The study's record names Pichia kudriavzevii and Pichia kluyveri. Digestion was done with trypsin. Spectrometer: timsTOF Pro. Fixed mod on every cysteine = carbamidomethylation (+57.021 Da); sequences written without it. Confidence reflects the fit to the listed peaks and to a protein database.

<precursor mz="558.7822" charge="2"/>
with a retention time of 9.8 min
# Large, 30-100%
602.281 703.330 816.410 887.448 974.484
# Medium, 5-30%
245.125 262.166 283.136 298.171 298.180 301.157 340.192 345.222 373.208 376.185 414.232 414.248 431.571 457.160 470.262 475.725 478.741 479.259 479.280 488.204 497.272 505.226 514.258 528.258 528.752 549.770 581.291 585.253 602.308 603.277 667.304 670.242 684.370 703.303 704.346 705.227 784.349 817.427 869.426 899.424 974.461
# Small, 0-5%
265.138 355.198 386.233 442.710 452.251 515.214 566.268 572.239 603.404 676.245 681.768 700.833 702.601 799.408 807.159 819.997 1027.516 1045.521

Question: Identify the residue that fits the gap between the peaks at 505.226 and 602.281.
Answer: The gap equals 97.055 and corresponds to proline (P), which has a residue mass of 97.053.

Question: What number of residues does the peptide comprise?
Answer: Residues: 11.

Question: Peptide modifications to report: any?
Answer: The answer is no.

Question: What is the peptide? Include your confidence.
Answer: AASALTPEDNK, high, 99%

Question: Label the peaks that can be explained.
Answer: 373.21 is int. SALT; 376.19 is y3; 414.23 is b5; 478.74 is y9-H2O^2; 488.20 is y4-NH3; 497.27 is b6-H2O; 505.23 is y4; 514.26 is y10-H2O^2; 585.25 is y5-NH3; 602.28 is y5; 703.33 is y6; 816.41 is y7; 887.45 is y8; 974.48 is y9; 1027.52 is y10-H2O; 1045.52 is y10

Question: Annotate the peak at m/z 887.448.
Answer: That's y8 at m/z 887.448, in other words the last 8 residues (ALTPEDNK), charge 1+.

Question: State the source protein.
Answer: 12 kDa heat shock protein (C5L36_0A08980, A0A2U9QZ75, Pichia kudriavzevii), residues 95 to 105; it is shared, with other genes numbering 3.